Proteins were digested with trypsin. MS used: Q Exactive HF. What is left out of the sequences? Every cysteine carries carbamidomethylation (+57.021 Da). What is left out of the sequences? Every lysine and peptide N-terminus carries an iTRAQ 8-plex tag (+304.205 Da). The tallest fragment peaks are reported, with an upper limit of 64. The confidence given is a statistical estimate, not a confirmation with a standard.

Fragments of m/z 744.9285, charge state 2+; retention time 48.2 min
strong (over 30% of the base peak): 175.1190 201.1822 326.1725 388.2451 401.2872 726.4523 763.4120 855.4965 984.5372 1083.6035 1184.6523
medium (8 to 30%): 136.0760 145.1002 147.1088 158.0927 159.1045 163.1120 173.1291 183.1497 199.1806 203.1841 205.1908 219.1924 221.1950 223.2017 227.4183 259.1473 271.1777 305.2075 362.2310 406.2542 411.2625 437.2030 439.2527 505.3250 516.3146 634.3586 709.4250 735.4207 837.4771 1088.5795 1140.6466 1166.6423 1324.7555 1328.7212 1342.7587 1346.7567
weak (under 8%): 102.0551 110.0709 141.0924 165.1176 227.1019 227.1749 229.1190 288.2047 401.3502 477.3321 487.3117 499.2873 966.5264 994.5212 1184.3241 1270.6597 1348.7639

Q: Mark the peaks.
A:
m/z 102.0551: imm(E)
m/z 158.0927: y1-NH3
m/z 175.1190: y1
m/z 199.1806: LI-CO internal
m/z 227.1019: EP internal
m/z 227.1749: LI internal
m/z 229.1190: VE internal
m/z 271.1777: y2-NH3
m/z 288.2047: y2
m/z 326.1725: PLD internal
m/z 401.2872: y3
m/z 439.2527: PLDL internal
m/z 477.3321: a2
m/z 499.2873: y4-NH3
m/z 505.3250: b2
m/z 516.3146: y4
m/z 709.4250: y6-NH3
m/z 726.4523: y6
m/z 735.4207: a4
m/z 763.4120: b4
m/z 837.4771: y7-H2O
m/z 855.4965: y7
m/z 966.5264: y8-H2O
m/z 984.5372: y8
m/z 1083.6035: y9
m/z 1088.5795: b7

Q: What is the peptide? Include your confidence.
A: TVEEPLDLIR (prob. 99%)

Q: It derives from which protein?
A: U6 snRNA-associated Sm-like protein LSm3 (LSM3, A0A8C2S5H5), residues 13 to 22.

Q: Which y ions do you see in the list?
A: y1, y2, y3, y4, y6, y7, y8 and y9.